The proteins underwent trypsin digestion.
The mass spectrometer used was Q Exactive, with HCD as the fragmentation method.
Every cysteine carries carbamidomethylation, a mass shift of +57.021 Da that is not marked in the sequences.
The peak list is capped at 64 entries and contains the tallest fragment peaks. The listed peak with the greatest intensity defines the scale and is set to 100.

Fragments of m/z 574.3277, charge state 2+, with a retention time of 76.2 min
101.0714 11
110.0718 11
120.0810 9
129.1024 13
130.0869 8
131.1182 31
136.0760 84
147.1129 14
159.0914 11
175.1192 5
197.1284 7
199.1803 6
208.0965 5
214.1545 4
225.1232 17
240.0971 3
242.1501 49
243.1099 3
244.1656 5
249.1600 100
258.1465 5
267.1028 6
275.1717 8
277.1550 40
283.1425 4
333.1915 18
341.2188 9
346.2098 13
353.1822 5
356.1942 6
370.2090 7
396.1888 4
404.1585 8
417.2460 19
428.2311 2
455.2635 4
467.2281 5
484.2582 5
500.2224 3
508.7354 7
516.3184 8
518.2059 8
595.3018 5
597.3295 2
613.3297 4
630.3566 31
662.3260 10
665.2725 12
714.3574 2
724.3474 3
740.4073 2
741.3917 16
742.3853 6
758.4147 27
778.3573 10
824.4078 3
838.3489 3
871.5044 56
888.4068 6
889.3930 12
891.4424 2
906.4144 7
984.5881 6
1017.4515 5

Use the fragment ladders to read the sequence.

Precursor: m/z 574.3277; charge: 2+; neutral mass: 1146.641 Da.

From the C-terminus, the y series, with water plus one proton (19.018) as its origin:
y1 147.1129: +128.0951 = K
y2 275.1717: +128.0588 = Q
y3 346.2098: +71.0381 = A
y4 417.2460: +71.0362 = A
y5 516.3184: +99.0724 = V
y6 630.3566: +114.0382 = N
y7 758.4147: +128.0581 = Q
y8 871.5044: +113.0897 = L/I
y9 984.5881: +113.0837 = L/I
Mass difference, last y ion to MH+: 163.06 = Y

Spectrum assigned to YIIQNVAAQK (calc. 1146.640 Da). Note that the steps do not separate L from I.

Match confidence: 99%
Labelled peaks: a2 at 249.16 | imm. Y at 136.08 | y8 at 871.50 | int IQ at 242.15 | b2 at 277.16 | y6 at 630.36 | y7 at 758.41 | y4 at 417.25 | y7-NH3 at 741.39 | y1 at 147.11 | y3 at 346.21 | y1-H2O at 129.10 | imm. Q at 101.07 | y5 at 516.32 | y1-NH3 at 130.09 | y2 at 275.17 | int VAAQ at 370.21 | int IQN at 356.19 | y9 at 984.59 | y2-NH3 at 258.15 | int IQNV at 455.26 | y6-NH3 at 613.33 | int IQ-CO at 214.15 | int QN at 243.11